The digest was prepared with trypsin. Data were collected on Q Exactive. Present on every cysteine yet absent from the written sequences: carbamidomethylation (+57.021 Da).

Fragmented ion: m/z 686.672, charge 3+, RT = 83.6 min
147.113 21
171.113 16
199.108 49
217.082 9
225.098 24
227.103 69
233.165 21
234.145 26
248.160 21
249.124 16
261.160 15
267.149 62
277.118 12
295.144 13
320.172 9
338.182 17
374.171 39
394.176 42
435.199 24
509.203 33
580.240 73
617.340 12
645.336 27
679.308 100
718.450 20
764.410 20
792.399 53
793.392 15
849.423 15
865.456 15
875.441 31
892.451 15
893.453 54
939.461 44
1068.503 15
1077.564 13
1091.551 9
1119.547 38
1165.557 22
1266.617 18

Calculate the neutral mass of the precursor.
Applying (m/z − 1.00728) × 3 yields 2056.994 Da.

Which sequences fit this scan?
YRDPLFTPEFIVADCSK
Est. probability: 0.99

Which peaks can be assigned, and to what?
| m/z | ion |
|---|---|
| 147.11 | y(1) |
| 171.11 | internal-VA |
| 199.11 | internal-TP |
| 227.10 | internal-PE |
| 233.17 | internal-LF-CO |
| 234.15 | y(2) |
| 249.12 | internal-FT |
| 261.16 | internal-LF |
| 277.12 | internal-EF |
| 320.17 | b(2) |
| 374.17 | internal-PEF |
| 394.18 | y(3) |
| 435.20 | b(3) |
| 509.20 | y(4) |
| 580.24 | y(5) |
| 617.34 | a(5) |
| 645.34 | b(5) |
| 679.31 | y(6) |
| 764.41 | a(6) |
| 792.40 | b(6) |
| 865.46 | a(7) |
| 875.44 | b(7)-H2O |
| 893.45 | b(7) |
| 939.46 | y(8) |
| 1068.50 | y(9) |
| 1091.55 | a(9) |
| 1119.55 | b(9) |
| 1165.56 | y(10) |
| 1266.62 | b(10) |

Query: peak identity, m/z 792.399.
The signal at m/z 792.399 corresponds to b(6), namely the first 6 residues (YRDPLF), charge 1+.